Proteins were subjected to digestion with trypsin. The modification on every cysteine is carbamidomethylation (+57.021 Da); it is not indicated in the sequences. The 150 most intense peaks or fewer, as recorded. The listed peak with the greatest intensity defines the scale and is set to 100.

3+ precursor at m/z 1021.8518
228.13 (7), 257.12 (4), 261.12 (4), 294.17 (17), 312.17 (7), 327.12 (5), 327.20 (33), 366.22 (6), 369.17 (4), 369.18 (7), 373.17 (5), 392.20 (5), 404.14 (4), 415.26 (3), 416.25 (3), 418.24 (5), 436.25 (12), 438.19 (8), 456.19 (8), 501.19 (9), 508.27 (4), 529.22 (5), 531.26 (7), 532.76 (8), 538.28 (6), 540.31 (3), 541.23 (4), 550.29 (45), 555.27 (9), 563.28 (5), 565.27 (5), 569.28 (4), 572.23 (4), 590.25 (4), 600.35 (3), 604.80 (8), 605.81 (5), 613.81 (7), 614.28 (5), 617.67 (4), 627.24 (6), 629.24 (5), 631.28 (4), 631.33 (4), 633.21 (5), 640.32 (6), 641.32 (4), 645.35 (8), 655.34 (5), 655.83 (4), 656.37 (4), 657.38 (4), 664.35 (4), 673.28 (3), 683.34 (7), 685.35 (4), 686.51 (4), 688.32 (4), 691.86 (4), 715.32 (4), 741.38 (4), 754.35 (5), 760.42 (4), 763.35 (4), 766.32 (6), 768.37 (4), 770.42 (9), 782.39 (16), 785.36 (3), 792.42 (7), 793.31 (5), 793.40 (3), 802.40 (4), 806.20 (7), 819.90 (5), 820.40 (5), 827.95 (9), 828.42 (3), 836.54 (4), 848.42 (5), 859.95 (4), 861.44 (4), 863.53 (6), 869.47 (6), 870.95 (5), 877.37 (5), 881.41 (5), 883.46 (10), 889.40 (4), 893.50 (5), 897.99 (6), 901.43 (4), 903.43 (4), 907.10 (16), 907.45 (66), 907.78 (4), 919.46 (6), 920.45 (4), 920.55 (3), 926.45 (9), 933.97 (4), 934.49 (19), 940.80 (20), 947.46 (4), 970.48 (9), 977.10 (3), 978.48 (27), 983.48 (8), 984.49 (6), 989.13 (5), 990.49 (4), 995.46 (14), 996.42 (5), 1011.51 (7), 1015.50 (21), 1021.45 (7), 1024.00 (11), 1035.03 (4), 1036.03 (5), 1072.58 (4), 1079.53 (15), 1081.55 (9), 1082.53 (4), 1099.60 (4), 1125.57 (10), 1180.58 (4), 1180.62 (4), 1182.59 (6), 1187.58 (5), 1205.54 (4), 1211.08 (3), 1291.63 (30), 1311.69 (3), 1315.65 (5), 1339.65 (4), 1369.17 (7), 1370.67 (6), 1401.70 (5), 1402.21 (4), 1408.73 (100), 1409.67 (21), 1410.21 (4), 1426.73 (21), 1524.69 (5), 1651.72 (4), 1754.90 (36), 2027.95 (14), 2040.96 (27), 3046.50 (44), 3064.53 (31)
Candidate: VQVPDGSVTELTTVLNTETTADEINAAFK
Reliability: 0.99
Alternatives: none
Bonds covered: 17 of 28
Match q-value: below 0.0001
Observed mass: 3062.534 Da
Order not shown by the fragments: V1-Q2, P4-S7, E10-L11, T13-V14, N16-T17, E23-I24, A26-K29
Matched peaks: 436.25 (y4); 550.29 (y5 +N); 792.42 (y7 +EI); 907.45 (y8 +D); 978.48 (y9 +A); 1079.53 (y10 +T); 1180.58 (y11 +T); 1524.69 (y14 +NTE); 919.46 (y17^2 +TVL); 1369.17 (y26^2); 228.13 (b2 +VQ); 327.20 (b3 +V); 683.34 (b7); 782.39 (b8 +V); 883.46 (b9 +T); 1125.57 (b11 +EL); 1426.73 (b14 +TTV); 1754.90 (b17 +LNT); 418.24 (y4-H2O); 531.26 (y10-H2O^2); 1291.63 (y12-H2O); 754.35 (y14-NH3^2); 1082.53 (y20-NH3^2); 1182.59 (y22-NH3^2); 1409.67 (y27-H2O^2); 1410.21 (y27-NH3^2); 995.46 (b10-NH3); 1408.73 (b14-H2O); 655.34 (a7)